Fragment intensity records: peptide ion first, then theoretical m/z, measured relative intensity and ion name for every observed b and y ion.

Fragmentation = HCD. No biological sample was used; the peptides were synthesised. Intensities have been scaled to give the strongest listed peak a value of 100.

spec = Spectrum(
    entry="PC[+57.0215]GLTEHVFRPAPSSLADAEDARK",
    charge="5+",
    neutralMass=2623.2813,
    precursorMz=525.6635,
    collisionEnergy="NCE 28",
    peakList={147.11: (6, "y1+"), 187.63: (13, "y3++"), 245.14: (16, "y4++"), 258.09: (12, "b2+"), 303.21: (3, "y2+"), 309.66: (11, "y5++"), 315.11: (3, "b3+"), 345.18: (79, "y6++"), 374.25: (28, "y3+"), 388.19: (1, "y11+++"), 398.18: (40, "b7++"), 399.87: (3, "b10+++"), 402.70: (24, "y7++"), 420.55: (5, "y12+++"), 428.20: (5, "b4+"), 438.21: (16, "y8++"), 447.71: (10, "b8++"), 455.90: (6, "b12+++"), 476.58: (1, "y14+++"), 489.28: (73, "y4+"), 494.76: (5, "y9++"), 517.26: (24, "b14+++"), 529.24: (4, "b5+"), 538.27: (7, "y10++"), 546.27: (61, "b15+++"), 577.63: (24, "y16+++"), 581.79: (2, "y11++"), 583.96: (31, "b16+++"), 599.30: (5, "b10++"), 607.64: (18, "b17+++"), 610.65: (26, "y17+++"), 618.32: (45, "y5+"), 630.31: (7, "y12++"), 645.98: (100, "b18+++"), 656.34: (15, "y18+++"), 658.29: (13, "b6+"), 669.66: (5, "b19+++"), 683.34: (11, "b12++"), 689.36: (20, "y6+"), 699.36: (3, "y19+++"), 714.36: (3, "y14++"), 733.04: (5, "y20+++"), 751.02: (2, "b21+++"), 775.38: (11, "b14++"), 795.35: (4, "b7+"), 804.38: (24, "y7+"), 818.90: (36, "b15++"), 875.42: (19, "y8+"), 875.44: (19, "b16++"), 910.96: (2, "b17++"), 968.47: (8, "b18++")}
)

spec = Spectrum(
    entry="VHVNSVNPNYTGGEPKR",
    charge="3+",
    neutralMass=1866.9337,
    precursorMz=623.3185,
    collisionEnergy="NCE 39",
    peakList={175.12: (59, "y1+"), 237.13: (96, "b2+"), 322.18: (6, "y6++"), 336.20: (44, "b3+"), 400.27: (58, "y3+"), 450.25: (16, "b4+"), 537.28: (31, "b5+"), 586.33: (21, "y5+"), 636.35: (22, "b6+"), 643.35: (100, "y6+"), 744.40: (87, "y7+"), 750.39: (54, "b7+"), 907.46: (53, "y8+"), 1021.51: (19, "y9+"), 1118.56: (23, "y10+")}
)

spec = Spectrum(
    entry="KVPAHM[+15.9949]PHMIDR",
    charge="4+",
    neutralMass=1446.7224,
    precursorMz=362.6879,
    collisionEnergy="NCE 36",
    peakList={175.12: (100, "y1+"), 228.17: (4, "b2+"), 267.16: (2, "b5++"), 290.15: (27, "y2+"), 336.17: (34, "y5++"), 384.69: (11, "y6++"), 396.26: (1, "b4+"), 403.23: (60, "y3+"), 526.74: (2, "y8++"), 534.27: (83, "y4+"), 562.26: (4, "y9++"), 660.32: (1, "y11++"), 671.33: (24, "y5+"), 768.38: (72, "y6+"), 915.42: (4, "y7+")}
)

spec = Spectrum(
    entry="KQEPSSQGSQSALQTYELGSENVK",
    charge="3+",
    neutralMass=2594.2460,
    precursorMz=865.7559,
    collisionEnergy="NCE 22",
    peakList={147.11: (16, "y1+"), 246.18: (7, "y2+"), 360.22: (11, "y3+"), 386.20: (4, "b3+"), 489.27: (13, "y4+"), 519.76: (4, "y9++"), 576.30: (26, "y5+"), 633.32: (100, "y6+"), 634.31: (24, "y11++"), 746.40: (63, "y7+"), 779.38: (89, "b15++"), 833.92: (8, "y15++"), 860.91: (34, "b16++"), 875.45: (64, "y8+"), 925.43: (47, "b17++"), 981.97: (35, "b18++"), 1010.48: (16, "b19++"), 1038.51: (85, "y9+"), 1225.08: (10, "b23++")}
)

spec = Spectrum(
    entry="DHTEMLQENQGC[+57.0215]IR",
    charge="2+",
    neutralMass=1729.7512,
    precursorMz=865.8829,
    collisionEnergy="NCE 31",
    peakList={175.12: (9, "y1+"), 253.09: (100, "b2+"), 354.14: (18, "b3+"), 483.18: (36, "b4+"), 614.22: (20, "b5+"), 727.31: (8, "b6+"), 747.36: (19, "y6+"), 876.40: (21, "y7+"), 1004.46: (38, "y8+"), 1117.54: (31, "y9+"), 1248.58: (28, "y10+"), 1377.62: (19, "y11+"), 1478.67: (23, "y12+")}
)

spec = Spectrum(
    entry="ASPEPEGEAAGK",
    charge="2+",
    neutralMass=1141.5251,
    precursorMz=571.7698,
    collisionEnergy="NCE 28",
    peakList={147.11: (1, "y1+"), 159.08: (4, "b2+"), 204.13: (1, "y2+"), 256.13: (1, "b3+"), 275.17: (1, "y3+"), 346.21: (1, "y4+"), 379.69: (13, "y8++"), 385.17: (4, "b4+"), 444.21: (1, "y9++"), 475.25: (1, "y5+"), 492.74: (100, "y10++"), 532.27: (2, "y6+"), 536.25: (6, "y11++"), 611.27: (1, "b6+"), 661.32: (1, "y7+"), 758.37: (58, "y8+"), 797.33: (1, "b8+"), 868.37: (1, "b9+"), 887.41: (3, "y9+"), 939.41: (1, "b10+"), 984.46: (8, "y10+")}
)

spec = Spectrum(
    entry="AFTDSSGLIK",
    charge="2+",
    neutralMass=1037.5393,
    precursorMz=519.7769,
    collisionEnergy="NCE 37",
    peakList={147.11: (40, "y1+"), 219.11: (50, "b2+"), 260.20: (36, "y2+"), 320.16: (6, "b3+"), 373.28: (9, "y3+"), 430.30: (18, "y4+"), 517.33: (14, "y5+"), 604.37: (64, "y6+"), 719.39: (44, "y7+"), 820.44: (100, "y8+"), 967.51: (3, "y9+")}
)

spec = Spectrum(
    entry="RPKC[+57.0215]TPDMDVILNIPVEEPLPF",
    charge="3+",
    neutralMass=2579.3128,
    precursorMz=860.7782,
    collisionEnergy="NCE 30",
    peakList={166.09: (1, "y1+"), 254.16: (3, "b2+"), 263.14: (100, "y2+"), 376.22: (2, "y3+"), 473.28: (3, "y4+"), 551.24: (4, "b9++"), 600.78: (6, "b10++"), 643.33: (3, "b5+"), 657.32: (7, "b11++"), 713.86: (4, "b12++"), 770.88: (15, "b13++"), 827.43: (12, "b14++"), 855.41: (2, "b7+"), 875.95: (1, "b15++"), 925.49: (2, "b16++"), 927.48: (3, "y8+"), 986.45: (1, "b8+"), 990.01: (3, "b17++"), 1054.53: (4, "b18++"), 1101.48: (3, "b9+"), 1103.06: (2, "b19++"), 1159.60: (2, "b20++"), 1200.55: (2, "b10+"), 1313.63: (3, "b11+"), 1426.72: (2, "b12+"), 1540.76: (2, "b13+"), 1653.85: (7, "b14+")}
)